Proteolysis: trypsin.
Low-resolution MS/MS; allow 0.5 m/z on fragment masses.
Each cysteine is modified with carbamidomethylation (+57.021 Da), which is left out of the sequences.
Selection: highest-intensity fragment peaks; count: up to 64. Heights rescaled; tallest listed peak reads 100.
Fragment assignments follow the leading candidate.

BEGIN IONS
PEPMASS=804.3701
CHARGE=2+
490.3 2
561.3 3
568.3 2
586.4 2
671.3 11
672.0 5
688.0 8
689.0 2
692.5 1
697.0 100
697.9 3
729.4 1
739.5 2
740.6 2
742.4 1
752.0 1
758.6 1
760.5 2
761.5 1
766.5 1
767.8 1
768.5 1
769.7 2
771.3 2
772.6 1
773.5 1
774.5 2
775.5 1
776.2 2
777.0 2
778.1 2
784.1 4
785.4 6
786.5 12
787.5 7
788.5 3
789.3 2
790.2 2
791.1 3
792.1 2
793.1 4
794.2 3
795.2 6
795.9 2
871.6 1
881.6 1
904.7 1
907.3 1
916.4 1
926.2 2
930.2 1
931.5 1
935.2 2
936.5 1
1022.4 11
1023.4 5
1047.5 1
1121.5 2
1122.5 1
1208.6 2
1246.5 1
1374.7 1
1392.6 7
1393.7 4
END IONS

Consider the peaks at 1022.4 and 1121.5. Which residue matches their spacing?
Here the gap is 99.1, a match for valine (V) with its residue mass of 99.1.

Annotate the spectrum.
568.3 b(6)-18; 586.4 b(6); 688.0 y(13)-18(2+); 697.0 y(13)(2+); 785.4 b(8)-17; 1022.4 y(9); 1023.4 y(9) iso1; 1121.5 y(10); 1122.5 y(10) iso1; 1392.6 y(13); 1393.7 y(13) iso1

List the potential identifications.
SQPSSVSENMAQQSK
P(correct): 0.99

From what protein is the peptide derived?
Tudor domain-containing protein (A0A8W8K301), residues 290 to 304; the same sequence is also encoded elsewhere (other genes: 3).

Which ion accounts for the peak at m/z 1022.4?
At m/z 1022.4 the ion is y(9), which denotes the last 9 residues (SENMAQQSK), charge 1+.